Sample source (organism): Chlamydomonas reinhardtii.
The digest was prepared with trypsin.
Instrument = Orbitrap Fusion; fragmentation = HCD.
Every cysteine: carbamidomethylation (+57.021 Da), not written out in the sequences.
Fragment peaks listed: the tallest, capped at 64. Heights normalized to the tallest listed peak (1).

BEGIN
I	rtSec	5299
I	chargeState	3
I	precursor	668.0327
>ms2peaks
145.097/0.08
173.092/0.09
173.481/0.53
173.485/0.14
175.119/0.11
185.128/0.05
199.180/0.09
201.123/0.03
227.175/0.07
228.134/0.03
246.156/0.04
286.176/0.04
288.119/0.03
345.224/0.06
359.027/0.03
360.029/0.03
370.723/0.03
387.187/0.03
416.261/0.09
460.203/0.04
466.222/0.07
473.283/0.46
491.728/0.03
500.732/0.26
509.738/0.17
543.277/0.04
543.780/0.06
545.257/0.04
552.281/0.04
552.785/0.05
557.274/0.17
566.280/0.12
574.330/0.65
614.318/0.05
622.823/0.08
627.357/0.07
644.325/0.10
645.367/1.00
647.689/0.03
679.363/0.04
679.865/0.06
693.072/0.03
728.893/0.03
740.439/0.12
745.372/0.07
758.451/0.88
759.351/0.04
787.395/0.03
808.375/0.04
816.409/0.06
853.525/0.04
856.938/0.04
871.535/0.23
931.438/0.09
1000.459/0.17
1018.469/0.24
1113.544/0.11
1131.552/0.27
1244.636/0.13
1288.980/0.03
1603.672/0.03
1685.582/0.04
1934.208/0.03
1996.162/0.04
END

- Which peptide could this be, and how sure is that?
  TADKEVTADSLIIATGAVAR - confident

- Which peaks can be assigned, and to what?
  645.37: y7 | 758.45: y8 | 574.33: y6 | 473.28: y5 | 1131.55: b11 | 500.73: b10-H2O++ | 1018.47: b10 | 871.54: y9 | 1000.46: b10-H2O | 557.27: b11-H2O++ | 509.74: b10++ | 1244.64: b12 | 740.44: y8-H2O | 566.28: b11++ | 175.12: y1 | 1113.54: b11-H2O | 644.33: b6 | 199.18: int(LI-CO) | 173.09: b2 | 931.44: b9 | 416.26: y4 | 622.82: b12++ | 145.10: a2 | 627.36: y7-H2O | 745.37: b7 | 227.18: int(LI) | 466.22: b9++ | 679.87: b13++ 13C | 345.22: y3 | 816.41: b8 | 185.13: int(IA) | 853.53: y9-H2O | 679.36: b13++ | 286.18: int(IAT) | 545.26: b5 | 246.16: y2 | 370.72: y8-H2O++ | 387.19: int(VTAD) | 201.12: int(VT) | 228.13: int(GAV) | 288.12: b3